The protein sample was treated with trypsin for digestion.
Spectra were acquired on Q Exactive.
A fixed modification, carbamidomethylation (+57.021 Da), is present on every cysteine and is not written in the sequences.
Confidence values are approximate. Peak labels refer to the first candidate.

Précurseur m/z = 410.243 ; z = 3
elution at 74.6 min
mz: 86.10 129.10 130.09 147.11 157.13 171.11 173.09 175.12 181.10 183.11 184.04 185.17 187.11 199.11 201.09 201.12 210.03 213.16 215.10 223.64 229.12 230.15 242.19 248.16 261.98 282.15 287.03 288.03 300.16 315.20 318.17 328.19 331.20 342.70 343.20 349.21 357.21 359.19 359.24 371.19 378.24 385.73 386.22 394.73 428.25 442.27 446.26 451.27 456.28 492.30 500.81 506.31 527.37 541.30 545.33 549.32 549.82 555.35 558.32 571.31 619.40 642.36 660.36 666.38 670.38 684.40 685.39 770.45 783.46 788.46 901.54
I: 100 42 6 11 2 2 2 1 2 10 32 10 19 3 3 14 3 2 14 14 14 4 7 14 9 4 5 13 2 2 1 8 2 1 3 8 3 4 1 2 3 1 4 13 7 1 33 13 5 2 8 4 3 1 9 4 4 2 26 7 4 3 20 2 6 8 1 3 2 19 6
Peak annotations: immonium L/I = 86.10, y_1-H2O = 129.10, y_1-NH3 = 130.09, y_1 = 147.11, int. PT-CO = 171.11, int. PT-H2O = 181.10, int. VL-CO = 185.17, int. DV-CO = 187.11, int. PT = 199.11, a_2 = 201.12, int. VL = 213.16, int. DV = 215.10, y_4 2+ = 223.64, b_2 = 229.12, y_2-H2O = 230.15, int. LK = 242.19, y_2 = 248.16, int. PTT-H2O = 282.15, int. PTT = 300.16, b_3 = 328.19, y_3-H2O = 331.20, b_6 2+ = 342.70, int. KDV = 343.20, y_3 = 349.21, int. LKD = 357.21, y_7-H2O 2+ = 385.73, y_7-NH3 2+ = 386.22, y_7 2+ = 394.73, y_4-H2O = 428.25, y_8-H2O 2+ = 442.27, y_4 = 446.26, y_8 2+ = 451.27, int. DVLK = 456.28, y_9 2+ = 500.81, y_5 = 545.33, y_10-H2O 2+ = 549.32, y_10-H2O 2+ isotope = 549.82, y_10 2+ = 558.32, y_6 = 660.36, b_6-H2O = 666.38, b_6 = 684.40, y_7-H2O = 770.45, b_7 = 783.46, y_7 = 788.46, y_8 = 901.54
Sequences that fit:
1) LDVLKDVPTTK - firm, 99%
Intensity explained: 79% | Bond coverage: 10 of 10 | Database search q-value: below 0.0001 | Order not shown by the fragments: none